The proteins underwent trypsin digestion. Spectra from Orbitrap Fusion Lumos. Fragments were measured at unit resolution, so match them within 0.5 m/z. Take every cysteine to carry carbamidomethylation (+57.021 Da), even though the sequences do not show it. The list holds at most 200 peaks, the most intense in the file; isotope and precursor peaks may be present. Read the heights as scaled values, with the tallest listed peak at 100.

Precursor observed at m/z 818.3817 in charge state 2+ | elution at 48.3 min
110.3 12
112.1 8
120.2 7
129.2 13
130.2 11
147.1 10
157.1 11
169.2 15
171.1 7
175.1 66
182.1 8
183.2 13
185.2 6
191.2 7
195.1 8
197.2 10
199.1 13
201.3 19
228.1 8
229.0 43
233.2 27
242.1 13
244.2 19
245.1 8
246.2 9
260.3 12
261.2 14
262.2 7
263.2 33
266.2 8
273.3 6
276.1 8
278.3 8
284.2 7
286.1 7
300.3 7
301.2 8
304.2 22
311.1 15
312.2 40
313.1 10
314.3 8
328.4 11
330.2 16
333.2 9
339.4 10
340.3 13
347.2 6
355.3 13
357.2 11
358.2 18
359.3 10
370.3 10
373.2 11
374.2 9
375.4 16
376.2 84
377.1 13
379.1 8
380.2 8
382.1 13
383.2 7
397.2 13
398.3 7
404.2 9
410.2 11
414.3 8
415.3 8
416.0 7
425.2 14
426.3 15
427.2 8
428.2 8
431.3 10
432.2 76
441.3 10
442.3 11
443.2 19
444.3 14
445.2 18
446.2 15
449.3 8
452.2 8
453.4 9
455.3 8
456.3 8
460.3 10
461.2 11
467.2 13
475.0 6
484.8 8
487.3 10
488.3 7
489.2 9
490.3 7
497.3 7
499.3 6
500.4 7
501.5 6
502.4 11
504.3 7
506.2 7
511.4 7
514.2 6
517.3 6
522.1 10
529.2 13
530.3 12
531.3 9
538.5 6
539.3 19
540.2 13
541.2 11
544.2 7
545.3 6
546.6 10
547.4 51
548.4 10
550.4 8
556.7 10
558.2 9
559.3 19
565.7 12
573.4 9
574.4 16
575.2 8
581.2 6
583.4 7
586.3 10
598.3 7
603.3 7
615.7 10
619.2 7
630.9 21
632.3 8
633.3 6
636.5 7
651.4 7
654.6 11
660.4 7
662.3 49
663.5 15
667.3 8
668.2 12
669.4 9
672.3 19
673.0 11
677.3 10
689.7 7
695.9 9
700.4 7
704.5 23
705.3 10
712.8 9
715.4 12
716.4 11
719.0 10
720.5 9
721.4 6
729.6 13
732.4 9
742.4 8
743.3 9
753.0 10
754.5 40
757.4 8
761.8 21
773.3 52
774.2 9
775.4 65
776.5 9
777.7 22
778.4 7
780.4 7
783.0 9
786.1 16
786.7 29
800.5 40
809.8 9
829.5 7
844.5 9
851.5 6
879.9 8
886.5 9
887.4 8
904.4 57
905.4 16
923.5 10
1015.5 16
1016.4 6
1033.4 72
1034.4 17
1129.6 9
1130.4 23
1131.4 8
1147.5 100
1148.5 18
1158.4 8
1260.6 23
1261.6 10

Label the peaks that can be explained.
175.1 -> y1, 304.2 -> y2, 432.2 -> y3, 547.4 -> y4, 662.3 -> y5, 775.4 -> y6, 904.4 -> y7, 1033.4 -> y8, 517.3 -> y8++, 1147.5 -> y9, 1260.6 -> y10, 229.0 -> b2, 376.2 -> b3, 489.2 -> b4, 603.3 -> b5, 732.4 -> b6, 157.1 -> y1-H2O, 286.1 -> y2-H2O, 414.3 -> y3-H2O, 529.2 -> y4-H2O, 886.5 -> y7-H2O, 1015.5 -> y8-H2O, 1130.4 -> y9-NH3, 358.2 -> b3-H2O, 586.3 -> b5-NH3, 377.1 -> b3 isotope, 548.4 -> y4 isotope, 663.5 -> y5 isotope, 776.5 -> y6 isotope, 905.4 -> y7 isotope, 1034.4 -> y8 isotope, 1131.4 -> y9-NH3 isotope, 1148.5 -> y9 isotope, 1261.6 -> y10 isotope

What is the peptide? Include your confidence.
1) LDM[+15.9949]LNEELDDKER (confidence 0.99)

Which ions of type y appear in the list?
y1, y2, y3, y4, y5, y6, y7, y8, y9 and y10.

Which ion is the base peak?
m/z 1147.5 is labelled y9, which refers to the last 9 residues (NEELDDKER), charge 1+.